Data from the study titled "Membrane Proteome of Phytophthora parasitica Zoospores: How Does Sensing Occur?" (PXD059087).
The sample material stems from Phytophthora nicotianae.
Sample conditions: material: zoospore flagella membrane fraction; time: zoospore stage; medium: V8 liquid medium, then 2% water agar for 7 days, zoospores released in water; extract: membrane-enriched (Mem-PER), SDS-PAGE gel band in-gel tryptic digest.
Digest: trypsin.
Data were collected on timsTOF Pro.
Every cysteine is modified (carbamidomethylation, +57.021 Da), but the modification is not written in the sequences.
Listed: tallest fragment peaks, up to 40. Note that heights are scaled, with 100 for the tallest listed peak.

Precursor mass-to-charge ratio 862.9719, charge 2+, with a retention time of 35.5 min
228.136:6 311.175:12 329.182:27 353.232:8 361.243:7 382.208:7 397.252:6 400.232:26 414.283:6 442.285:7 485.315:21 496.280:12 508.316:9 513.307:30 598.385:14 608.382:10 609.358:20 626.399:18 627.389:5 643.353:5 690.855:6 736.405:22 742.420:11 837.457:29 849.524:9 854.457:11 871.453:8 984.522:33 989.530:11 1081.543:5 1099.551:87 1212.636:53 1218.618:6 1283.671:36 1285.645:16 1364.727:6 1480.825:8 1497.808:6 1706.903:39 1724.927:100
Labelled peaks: 1724.93 = parent, 1099.55 = y9, 1212.64 = y10, 1283.67 = y11, 984.52 = y8, 513.31 = b5, 837.46 = y7, 329.18 = b3, 736.41 = y6, 485.32 = a5, 496.28 = b5-17, 311.18 = b3-18, 854.46 = parent-17^2, 989.53 = b9, 608.38 = b6-18, 508.32 = y4, 361.24 = y3, 228.14 = b2, 1497.81 = y13, 1081.54 = y9-18
Peptide candidates: {"LNTLAIDFTNNFITK": "99%"}
Modified residues: none
Chemical formula: C79H125N19O24
Calculated monoisotopic mass: 1723.9145 Da
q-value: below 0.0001
From protein: ATP synthase subunit alpha (atp1, A0A222AK68)
Species: Phytophthora nicotianae